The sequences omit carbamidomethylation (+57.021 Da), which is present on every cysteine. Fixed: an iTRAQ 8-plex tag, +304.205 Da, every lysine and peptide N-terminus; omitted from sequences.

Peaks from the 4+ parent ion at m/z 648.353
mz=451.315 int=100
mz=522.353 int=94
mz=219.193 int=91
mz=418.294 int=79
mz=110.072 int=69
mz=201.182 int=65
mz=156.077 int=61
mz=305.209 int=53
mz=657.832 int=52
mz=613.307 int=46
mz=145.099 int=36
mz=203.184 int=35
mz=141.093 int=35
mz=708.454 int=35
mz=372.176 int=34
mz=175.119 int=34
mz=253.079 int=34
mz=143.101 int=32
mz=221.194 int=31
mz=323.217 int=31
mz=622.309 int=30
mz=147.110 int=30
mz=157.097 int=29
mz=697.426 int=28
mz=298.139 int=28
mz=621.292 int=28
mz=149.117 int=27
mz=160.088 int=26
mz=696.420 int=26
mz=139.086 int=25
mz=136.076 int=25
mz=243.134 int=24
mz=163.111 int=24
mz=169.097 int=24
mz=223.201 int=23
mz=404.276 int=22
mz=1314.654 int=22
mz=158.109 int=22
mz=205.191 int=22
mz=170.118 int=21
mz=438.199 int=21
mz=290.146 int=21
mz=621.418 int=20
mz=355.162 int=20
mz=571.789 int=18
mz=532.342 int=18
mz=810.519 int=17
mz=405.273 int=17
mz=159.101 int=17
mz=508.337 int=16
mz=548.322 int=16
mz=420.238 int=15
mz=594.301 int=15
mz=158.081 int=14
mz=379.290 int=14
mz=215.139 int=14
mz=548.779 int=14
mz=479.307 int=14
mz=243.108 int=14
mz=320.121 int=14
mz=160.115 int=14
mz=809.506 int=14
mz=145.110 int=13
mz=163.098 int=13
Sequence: LSHQEDQTAPAEGTLSVAK, probability 90%
Modifications: only the fixed ones; Chemical formula: C97[13C]14H184N30[15N]2O38; Calculated monoisotopic mass: 2589.3860 Da; Matched intensity: 34%; Cleavages seen: 8 of 18; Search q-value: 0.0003; From protein: Fibronectin type-III domain-containing protein (C7M84_009145, A0A3R7PHX2); Organism: Penaeus vannamei; Stretches of unproven order: S2-Q7, P10-L15
Peaks accounted for:
m/z 451.315: y(1)
m/z 522.353: y(2)
m/z 418.294: b(1)
m/z 110.072: Imm-H
m/z 305.209: intact tag
m/z 657.832: b(9)++
m/z 613.307: b(8)-H2O++
m/z 708.454: y(4)
m/z 622.309: b(8)++
m/z 298.139: internal PAE
m/z 1314.654: b(9)
m/z 621.418: y(3)
m/z 355.162: internal PAEG
m/z 571.789: b(7)++

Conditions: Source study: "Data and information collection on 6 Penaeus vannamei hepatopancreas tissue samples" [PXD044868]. Organism of origin: Penaeus vannamei. Recorded for this sample: material: hepatopancreas; treatment: white spot syndrome virus infection; time: 12 h post infection. Protease for the digest: trypsin. Recorded on Q Exactive HF.